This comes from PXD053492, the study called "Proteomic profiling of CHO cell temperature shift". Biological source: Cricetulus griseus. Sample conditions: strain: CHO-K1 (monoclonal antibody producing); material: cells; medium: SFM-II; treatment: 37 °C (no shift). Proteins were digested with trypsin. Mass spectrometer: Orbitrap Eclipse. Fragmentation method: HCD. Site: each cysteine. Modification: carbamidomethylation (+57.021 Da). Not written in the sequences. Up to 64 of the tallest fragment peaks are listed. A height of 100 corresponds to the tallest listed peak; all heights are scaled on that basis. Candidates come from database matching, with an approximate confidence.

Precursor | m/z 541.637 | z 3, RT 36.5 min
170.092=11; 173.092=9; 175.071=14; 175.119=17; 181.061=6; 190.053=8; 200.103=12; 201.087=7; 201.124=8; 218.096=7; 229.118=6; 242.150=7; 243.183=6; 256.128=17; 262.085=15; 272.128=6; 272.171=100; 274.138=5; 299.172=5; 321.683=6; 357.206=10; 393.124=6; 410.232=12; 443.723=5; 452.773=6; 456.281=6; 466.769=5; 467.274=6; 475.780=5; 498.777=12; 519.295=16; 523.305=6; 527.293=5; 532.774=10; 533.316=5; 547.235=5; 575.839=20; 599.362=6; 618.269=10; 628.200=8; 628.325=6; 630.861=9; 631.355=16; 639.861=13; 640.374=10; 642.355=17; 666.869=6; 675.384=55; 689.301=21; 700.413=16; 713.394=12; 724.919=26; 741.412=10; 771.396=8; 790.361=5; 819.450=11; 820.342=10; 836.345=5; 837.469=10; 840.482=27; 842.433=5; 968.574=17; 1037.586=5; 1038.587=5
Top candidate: SSVAQLSLHTAQKPR, probability 99%
PTMs: none | Formula: C69H119N23O22 | Calculated mass: 1621.8900 Da | Bonds covered: 11 of 14 | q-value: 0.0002 | Precursor neutral mass: 1621.889 Da
Marked peaks: 173.092: internal-TA, 175.071: b2, 175.119: y1, 200.103: internal-AQ, 201.124: internal-LS, 242.150: internal-QL, 256.128: b3-H2O, 272.171: y2, 274.138: b3, 299.172: internal-VAQ, 410.232: y7-H2O^2, 475.780: y8^2, 519.295: y9^2, 575.839: y10^2, 599.362: y5, 630.861: y11-H2O^2, 631.355: y11-NH3^2, 639.861: y11^2, 666.869: y12-NH3^2, 675.384: y12^2, 700.413: y6, 724.919: y13^2, 819.450: y7-H2O, 837.469: y7, 1037.586: y9, 1038.587: y9 M+1